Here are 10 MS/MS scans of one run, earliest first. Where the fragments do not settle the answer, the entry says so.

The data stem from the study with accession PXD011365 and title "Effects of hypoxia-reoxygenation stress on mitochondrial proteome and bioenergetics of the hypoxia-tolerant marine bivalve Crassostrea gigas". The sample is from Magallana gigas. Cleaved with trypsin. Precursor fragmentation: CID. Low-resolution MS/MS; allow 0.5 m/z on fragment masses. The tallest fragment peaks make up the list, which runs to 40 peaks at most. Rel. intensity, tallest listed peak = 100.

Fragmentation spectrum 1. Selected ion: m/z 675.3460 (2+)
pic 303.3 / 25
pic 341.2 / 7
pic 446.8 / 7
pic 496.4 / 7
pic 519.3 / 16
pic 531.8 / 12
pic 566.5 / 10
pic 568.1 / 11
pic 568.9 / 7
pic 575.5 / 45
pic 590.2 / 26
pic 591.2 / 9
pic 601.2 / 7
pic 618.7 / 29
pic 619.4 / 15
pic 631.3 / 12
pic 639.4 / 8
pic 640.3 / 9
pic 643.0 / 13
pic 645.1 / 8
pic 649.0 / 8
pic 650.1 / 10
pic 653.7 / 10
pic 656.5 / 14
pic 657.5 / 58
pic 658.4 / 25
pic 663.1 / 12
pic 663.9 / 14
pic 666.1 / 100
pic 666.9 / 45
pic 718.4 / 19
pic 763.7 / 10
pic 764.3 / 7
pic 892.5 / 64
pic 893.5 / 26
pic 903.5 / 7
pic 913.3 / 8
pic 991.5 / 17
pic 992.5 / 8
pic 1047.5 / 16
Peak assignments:
m/z 303.3: y2
m/z 341.2: b4-H2O
m/z 446.8: y7 2+
m/z 496.4: y8 2+
m/z 519.3: y4
m/z 531.8: y9 2+
m/z 566.5: y10-H2O 2+
m/z 575.5: y10 2+
m/z 590.2: y5
m/z 591.2: y5 isotope
m/z 618.7: y11 2+
m/z 666.1: prec-H2O 2+
m/z 718.4: y6
m/z 892.5: y7
m/z 893.5: y7 isotope
m/z 991.5: y8
m/z 992.5: y8 isotope
m/z 1047.5: b10
Match: LSSAVC(pam)QATDRK (fairly confident)

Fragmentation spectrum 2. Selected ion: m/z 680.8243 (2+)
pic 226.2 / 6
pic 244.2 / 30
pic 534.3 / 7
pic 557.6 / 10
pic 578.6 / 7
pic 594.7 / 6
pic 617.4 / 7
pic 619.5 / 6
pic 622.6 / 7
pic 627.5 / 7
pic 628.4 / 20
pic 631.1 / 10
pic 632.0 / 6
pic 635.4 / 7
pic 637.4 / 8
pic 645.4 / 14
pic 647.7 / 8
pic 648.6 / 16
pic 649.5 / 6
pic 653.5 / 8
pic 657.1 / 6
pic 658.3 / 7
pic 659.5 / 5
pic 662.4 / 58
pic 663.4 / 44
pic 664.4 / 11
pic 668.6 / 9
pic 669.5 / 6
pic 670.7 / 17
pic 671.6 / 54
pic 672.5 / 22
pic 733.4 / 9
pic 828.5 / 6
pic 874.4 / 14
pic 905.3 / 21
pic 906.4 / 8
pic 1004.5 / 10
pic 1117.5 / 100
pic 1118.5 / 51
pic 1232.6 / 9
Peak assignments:
m/z 244.2: b2 or y2
m/z 628.4: b6
m/z 662.4: y5
m/z 671.6: prec-H2O 2+
m/z 733.4: y6
m/z 828.5: b8
m/z 905.3: y8
m/z 906.4: y8 isotope
m/z 1004.5: y9
m/z 1117.5: y10 or b10
m/z 1232.6: y11
Match: KDIVGDAEC(pam)DPK (leaning)

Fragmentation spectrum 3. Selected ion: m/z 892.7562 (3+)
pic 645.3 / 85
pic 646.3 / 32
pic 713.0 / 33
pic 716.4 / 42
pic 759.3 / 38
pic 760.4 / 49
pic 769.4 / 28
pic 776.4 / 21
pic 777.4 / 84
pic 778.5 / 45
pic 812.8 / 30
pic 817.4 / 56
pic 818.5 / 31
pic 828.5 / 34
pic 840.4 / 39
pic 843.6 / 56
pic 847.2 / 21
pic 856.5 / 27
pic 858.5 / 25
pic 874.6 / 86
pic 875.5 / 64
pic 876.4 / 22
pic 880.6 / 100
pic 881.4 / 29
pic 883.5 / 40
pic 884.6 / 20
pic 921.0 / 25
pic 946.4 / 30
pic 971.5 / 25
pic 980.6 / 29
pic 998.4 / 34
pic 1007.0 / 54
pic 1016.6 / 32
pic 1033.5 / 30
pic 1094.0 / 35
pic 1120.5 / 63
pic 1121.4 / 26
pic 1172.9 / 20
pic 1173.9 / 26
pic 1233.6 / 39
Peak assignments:
m/z 645.3: y6
m/z 646.3: y6 isotope
m/z 716.4: y7
m/z 812.8: b16-H2O 2+
m/z 817.4: y8
m/z 818.5: y8 isotope
m/z 828.5: y16 2+
m/z 856.5: b17-H2O 2+
m/z 921.0: b18-H2O 2+
m/z 946.4: y9
m/z 971.5: b19-H2O 2+
m/z 980.6: b19 2+
m/z 1033.5: y10
m/z 1120.5: y11
m/z 1172.9: y22 2+
m/z 1233.6: y12
Match: AGTTC(cam)NNAETTHAILSSETAPNSTVK with an M+1 precursor (fairly confident)

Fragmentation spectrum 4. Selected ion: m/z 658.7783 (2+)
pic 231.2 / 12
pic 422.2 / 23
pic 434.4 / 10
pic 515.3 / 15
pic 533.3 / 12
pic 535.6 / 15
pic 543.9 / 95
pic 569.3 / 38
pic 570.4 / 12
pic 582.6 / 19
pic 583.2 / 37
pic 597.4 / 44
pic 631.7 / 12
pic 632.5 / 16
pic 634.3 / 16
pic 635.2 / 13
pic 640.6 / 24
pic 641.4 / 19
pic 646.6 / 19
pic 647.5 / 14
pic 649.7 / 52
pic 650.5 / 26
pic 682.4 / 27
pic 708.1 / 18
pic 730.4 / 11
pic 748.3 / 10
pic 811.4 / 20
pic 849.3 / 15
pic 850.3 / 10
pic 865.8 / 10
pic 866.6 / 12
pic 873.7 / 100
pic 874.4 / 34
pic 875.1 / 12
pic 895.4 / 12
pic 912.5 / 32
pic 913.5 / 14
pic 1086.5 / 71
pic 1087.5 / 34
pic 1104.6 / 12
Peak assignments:
m/z 231.2: b2
m/z 422.2: y3
m/z 543.9: y8 2+
m/z 569.3: y4
m/z 570.4: y4 isotope
m/z 649.7: prec-H2O 2+
m/z 682.4: y5
m/z 730.4: b6-H2O
m/z 748.3: b6
m/z 811.4: y6
m/z 895.4: b7
m/z 912.5: y7
m/z 913.5: y7 isotope
m/z 1086.5: y8
m/z 1087.5: y8 isotope
Match: TEC(pam)TELFC(cam)DK (fairly confident)

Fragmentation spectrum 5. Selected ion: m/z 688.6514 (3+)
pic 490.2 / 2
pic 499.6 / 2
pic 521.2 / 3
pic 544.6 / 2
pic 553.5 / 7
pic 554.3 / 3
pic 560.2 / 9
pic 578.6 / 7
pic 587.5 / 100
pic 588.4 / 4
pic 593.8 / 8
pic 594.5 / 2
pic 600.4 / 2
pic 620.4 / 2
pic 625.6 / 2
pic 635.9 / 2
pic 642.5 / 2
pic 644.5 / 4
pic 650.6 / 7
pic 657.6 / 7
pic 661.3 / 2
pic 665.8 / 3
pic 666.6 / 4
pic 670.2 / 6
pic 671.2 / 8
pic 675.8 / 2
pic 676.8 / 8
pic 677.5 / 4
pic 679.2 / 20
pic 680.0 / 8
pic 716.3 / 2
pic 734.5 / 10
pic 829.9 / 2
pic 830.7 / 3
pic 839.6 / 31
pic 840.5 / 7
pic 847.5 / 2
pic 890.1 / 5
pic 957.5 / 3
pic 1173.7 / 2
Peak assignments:
m/z 521.2: y4
m/z 560.2: y15 3+
m/z 600.4: y11 2+
m/z 620.4: y5
m/z 665.8: y12 2+
m/z 716.3: b7-H2O
m/z 734.5: y13 2+ or b7
m/z 829.9: b16 2+
m/z 839.6: y15 2+
m/z 847.5: b8-H2O
m/z 890.1: y16 2+
Match: N(deam)GLTPLHMAAQGDHVDC(cam)AR (leaning)

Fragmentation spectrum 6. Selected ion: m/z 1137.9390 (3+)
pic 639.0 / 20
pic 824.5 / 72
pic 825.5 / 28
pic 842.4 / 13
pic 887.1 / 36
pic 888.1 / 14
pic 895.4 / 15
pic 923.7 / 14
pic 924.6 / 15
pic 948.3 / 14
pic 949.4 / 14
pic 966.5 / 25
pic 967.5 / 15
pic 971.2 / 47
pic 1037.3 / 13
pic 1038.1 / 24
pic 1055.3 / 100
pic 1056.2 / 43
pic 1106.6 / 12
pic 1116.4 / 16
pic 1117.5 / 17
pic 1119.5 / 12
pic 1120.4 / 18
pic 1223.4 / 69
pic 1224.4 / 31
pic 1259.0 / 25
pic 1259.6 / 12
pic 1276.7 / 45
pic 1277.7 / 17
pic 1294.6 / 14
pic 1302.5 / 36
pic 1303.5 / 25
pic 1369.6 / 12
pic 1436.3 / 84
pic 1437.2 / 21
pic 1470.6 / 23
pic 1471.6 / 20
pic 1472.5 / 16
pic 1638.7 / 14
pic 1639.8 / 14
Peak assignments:
m/z 639.0: y12 2+
m/z 824.5: y7
m/z 825.5: y7 isotope
m/z 887.1: y17 2+
m/z 895.4: b9
m/z 923.7: y8 or b20-H2O 2+
m/z 948.3: b10-H2O
m/z 966.5: b10
m/z 967.5: b10 isotope
m/z 971.2: y19 2+
m/z 1055.3: y21 2+
m/z 1116.4: b24 2+ or b12-H2O
m/z 1117.5: b12-NH3
m/z 1223.4: y25 2+
m/z 1259.0: y26 2+
m/z 1259.6: y12-NH3
m/z 1276.7: y12
m/z 1277.7: y12 isotope
m/z 1294.6: b28 2+
m/z 1302.5: b14
m/z 1303.5: b14 isotope
m/z 1470.6: b16
m/z 1471.6: b16 isotope
m/z 1638.7: b18
m/z 1639.8: b18 isotope
Match: ETAPAAPEQAPAPAPAPAPQAEAPQGAVPLNLVLR with an M+1 precursor (leaning)

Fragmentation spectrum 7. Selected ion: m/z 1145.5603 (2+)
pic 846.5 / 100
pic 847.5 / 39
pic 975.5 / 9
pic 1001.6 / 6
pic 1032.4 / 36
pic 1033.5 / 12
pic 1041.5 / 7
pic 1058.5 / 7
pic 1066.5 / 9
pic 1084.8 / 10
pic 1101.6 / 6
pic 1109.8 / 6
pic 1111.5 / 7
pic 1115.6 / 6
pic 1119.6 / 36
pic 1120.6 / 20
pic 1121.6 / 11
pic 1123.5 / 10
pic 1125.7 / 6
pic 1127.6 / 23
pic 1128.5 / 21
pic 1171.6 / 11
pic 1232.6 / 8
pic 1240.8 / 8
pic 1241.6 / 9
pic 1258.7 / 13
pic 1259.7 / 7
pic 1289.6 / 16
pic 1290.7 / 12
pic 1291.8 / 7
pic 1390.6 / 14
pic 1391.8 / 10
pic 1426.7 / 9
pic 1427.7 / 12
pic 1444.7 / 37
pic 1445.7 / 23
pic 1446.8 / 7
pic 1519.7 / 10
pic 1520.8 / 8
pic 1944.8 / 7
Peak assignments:
m/z 846.5: y7
m/z 847.5: y7 isotope
m/z 975.5: y8
m/z 1001.6: b9
m/z 1032.4: y9
m/z 1033.5: y9 isotope
m/z 1041.5: b10-NH3
m/z 1058.5: b10
m/z 1101.6: y10-H2O
m/z 1119.6: y10
m/z 1120.6: y10 isotope
m/z 1171.6: b11
m/z 1232.6: y11
m/z 1240.8: b12-H2O
m/z 1241.6: b12-NH3
m/z 1258.7: b12
m/z 1259.7: b12 isotope
m/z 1289.6: y12
m/z 1290.7: y12 isotope
m/z 1390.6: y13
m/z 1391.8: y13 isotope
m/z 1426.7: b14-H2O
m/z 1427.7: b14-NH3
m/z 1444.7: b14
m/z 1445.7: b14 isotope
m/z 1519.7: y14
m/z 1520.8: y14 isotope
Match: DIALNMLETGLSGEPC(pam)EVTAR (doubtful)

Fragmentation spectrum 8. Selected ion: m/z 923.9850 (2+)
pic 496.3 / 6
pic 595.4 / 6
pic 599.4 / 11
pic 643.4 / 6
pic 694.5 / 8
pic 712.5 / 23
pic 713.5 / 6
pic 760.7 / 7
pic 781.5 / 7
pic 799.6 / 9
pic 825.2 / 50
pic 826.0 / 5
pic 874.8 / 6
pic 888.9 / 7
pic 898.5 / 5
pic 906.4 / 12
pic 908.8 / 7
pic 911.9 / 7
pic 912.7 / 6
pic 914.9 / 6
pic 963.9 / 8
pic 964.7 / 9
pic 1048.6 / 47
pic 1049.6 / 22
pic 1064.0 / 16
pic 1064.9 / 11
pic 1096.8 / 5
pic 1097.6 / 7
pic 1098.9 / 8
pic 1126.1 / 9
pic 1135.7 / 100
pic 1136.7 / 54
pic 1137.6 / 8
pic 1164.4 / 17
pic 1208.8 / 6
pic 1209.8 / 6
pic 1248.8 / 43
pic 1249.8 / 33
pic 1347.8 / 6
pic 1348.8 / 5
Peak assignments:
m/z 599.4: b6
m/z 694.5: b7-H2O
m/z 712.5: b7
m/z 713.5: b7 isotope
m/z 760.7: y14 2+
m/z 781.5: b8-H2O
m/z 799.6: b8
m/z 825.2: y15 2+
m/z 874.8: y16 2+
m/z 1048.6: y9
m/z 1049.6: y9 isotope
m/z 1135.7: y10
m/z 1136.7: y10 isotope
m/z 1248.8: y11
m/z 1249.8: y11 isotope
m/z 1347.8: y12
m/z 1348.8: y12 isotope
Match: VVEN(deam)GVISPFC(cam)DLLGVK (fairly confident)

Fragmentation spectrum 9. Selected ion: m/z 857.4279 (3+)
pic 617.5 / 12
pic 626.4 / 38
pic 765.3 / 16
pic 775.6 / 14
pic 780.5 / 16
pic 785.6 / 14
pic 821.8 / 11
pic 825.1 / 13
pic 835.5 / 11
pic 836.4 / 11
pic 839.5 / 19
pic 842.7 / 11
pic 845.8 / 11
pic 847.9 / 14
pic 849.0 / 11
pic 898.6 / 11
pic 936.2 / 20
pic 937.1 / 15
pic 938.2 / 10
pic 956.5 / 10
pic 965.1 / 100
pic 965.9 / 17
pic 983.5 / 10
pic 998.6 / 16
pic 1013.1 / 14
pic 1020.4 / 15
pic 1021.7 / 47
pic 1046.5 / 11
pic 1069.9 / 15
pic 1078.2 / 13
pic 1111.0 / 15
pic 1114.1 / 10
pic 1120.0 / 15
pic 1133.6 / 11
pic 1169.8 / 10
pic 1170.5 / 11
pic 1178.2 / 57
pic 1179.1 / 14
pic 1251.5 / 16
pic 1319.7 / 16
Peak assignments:
m/z 626.4: y11 2+
m/z 835.5: y7
m/z 1020.4: b9
m/z 1069.9: b19 2+
m/z 1120.0: b20 2+
m/z 1133.6: b10
m/z 1170.5: b21 2+
m/z 1251.5: y11
m/z 1319.7: b12
Match: NLIHDINTVIGEPATFDC(cam)QVTGR (fairly confident)

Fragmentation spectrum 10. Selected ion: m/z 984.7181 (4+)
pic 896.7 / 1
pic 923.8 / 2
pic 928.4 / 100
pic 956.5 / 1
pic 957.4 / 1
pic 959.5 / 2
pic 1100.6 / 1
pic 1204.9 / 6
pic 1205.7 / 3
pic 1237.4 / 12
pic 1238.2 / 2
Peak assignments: no assignments
Match: unidentified